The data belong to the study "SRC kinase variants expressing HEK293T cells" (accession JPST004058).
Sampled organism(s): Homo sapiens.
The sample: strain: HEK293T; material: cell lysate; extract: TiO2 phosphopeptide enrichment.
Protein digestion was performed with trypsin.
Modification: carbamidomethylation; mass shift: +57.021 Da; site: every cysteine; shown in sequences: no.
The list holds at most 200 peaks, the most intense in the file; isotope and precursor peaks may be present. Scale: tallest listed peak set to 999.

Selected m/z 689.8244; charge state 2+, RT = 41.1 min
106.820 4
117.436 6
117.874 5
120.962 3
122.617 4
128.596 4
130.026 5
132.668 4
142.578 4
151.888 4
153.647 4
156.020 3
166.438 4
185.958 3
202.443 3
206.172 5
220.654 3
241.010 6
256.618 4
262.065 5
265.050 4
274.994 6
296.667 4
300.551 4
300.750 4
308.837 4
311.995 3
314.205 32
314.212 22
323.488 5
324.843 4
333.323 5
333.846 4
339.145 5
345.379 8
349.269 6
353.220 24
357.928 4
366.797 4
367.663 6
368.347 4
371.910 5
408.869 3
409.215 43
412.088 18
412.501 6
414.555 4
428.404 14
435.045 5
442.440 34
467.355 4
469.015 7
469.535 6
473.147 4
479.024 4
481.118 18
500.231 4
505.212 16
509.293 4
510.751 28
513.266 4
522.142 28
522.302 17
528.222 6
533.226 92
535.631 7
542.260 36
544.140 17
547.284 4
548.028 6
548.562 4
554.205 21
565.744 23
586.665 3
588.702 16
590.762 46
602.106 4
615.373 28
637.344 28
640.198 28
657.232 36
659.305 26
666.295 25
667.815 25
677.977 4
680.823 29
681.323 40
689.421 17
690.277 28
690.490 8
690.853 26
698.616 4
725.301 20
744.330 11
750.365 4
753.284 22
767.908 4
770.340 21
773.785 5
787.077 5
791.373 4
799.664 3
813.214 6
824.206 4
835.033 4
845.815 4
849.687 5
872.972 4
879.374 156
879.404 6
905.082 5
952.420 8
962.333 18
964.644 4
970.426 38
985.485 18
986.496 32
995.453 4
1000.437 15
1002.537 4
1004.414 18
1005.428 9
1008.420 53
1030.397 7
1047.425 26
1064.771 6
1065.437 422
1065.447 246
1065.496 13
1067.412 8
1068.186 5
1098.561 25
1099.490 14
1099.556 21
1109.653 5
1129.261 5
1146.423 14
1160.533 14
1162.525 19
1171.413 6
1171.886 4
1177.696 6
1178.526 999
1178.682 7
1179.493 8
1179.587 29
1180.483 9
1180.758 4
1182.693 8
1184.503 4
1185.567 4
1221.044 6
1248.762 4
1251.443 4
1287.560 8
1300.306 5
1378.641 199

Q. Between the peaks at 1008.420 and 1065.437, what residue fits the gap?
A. Gap: 57.017 | Match: glycine (G) | Residue mass: 57.021

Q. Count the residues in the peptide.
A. Peptide length = 11 residues.

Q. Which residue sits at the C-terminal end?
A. The residue is arginine (R).

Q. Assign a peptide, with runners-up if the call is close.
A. TVLGEY[+79.9663]NLFSR (0.99)

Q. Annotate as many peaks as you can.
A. 314.205 (b3), 353.220 (b4-H2O), 409.215 (y3), 522.302 (y4), 533.226 (y8++), 544.140 (internal GEY[+79.9663]N), 680.823 (p-H2O++), 681.323 (p-NH3++), 725.301 (b6-H2O), 879.374 (y6), 952.420 (b8-H2O), 970.426 (b8), 1008.420 (y7), 1047.425 (y8-H2O), 1065.437 (y8), 1099.490 (b9-H2O), 1160.533 (y9-H2O), 1178.526 (y9), 1378.641 (p)

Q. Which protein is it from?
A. Protein TASOR (TASOR, Q9UK61), residues 1020 to 1030.

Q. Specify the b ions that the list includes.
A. b3 and b8.

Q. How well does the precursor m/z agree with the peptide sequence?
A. +0.9 ppm, based on a calculated m/z of 689.8238.